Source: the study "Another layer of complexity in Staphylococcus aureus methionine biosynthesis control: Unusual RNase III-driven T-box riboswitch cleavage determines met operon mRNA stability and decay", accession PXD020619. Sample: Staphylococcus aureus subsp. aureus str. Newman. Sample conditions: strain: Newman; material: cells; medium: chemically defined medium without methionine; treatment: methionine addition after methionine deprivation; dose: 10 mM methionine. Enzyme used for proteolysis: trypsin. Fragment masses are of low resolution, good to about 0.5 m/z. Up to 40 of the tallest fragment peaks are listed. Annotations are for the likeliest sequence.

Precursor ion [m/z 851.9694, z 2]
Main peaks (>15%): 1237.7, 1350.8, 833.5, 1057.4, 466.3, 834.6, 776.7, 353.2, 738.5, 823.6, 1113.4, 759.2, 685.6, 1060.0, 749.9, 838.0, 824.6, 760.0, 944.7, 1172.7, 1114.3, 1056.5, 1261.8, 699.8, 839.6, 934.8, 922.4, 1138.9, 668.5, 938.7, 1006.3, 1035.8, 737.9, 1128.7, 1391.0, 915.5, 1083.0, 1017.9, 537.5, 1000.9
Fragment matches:
mz,ion
353.2,y3 +PTK(+8.01)
466.3,y4 +L
537.5,y5 +A
668.5,y6 +M
944.7,y8 +YL
1057.4,y9 +I
1172.7,y10 +D
1391.0,y12 +FA
922.4,b8
1237.7,b11 +LMA
1350.8,b12 +L
Putative peptide: AIQFADIYLMALPTK(+8.01)
Assignment confidence: firm
Runners-up: none found
Calculated monoisotopic mass: 1701.9255 Da
Mass error: -0.7 ppm
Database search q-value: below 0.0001
Species: Staphylococcus aureus
Neutral mass: 1701.924 Da
Residues whose order the peaks leave open: A1-Q3, F4-A5, P13-K15